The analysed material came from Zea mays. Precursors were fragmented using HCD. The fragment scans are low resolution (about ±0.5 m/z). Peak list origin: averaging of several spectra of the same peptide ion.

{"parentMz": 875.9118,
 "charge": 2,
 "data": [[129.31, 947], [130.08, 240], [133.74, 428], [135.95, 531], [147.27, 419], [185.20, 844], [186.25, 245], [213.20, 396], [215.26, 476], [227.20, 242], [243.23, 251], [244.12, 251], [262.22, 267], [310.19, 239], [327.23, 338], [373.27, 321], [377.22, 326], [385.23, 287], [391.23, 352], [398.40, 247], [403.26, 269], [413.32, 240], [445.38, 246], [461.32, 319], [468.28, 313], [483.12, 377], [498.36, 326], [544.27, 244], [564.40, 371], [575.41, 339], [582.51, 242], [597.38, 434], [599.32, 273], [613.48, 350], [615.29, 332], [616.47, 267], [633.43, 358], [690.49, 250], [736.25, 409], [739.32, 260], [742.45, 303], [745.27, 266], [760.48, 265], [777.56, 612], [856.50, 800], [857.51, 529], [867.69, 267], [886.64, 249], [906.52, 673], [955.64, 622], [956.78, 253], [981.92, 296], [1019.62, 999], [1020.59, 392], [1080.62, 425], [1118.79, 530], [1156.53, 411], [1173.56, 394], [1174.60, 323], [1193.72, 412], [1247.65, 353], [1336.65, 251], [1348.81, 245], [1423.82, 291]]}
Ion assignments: {"y1": 147.27, "y4": 461.32, "y5": 575.41, "y6": 690.49, "y7": 777.56, "y8": 906.52, "y9": 1019.62, "y10": 1118.79, "y11": 1247.65, "y12": 1348.81, "b2": 243.23, "b3": 403.26, "b5": 633.43, "y1-H2O": 129.31, "y7-NH3": 760.48, "b3-H2O": 385.23, "a2": 215.26, "y9 M+1": 1020.59}
Top hit: ELC[Carbamidomethyl]TEVLESDNTNVK
Confidence in the match: 99%
Modified residues: carbamidomethylation on C3
Molecular formula: C71H119N19O30S
Monoisotopic mass: 1749.8091 Da
Share of listed intensity explained: 33%
Backbone bonds with an ion: 11 of 14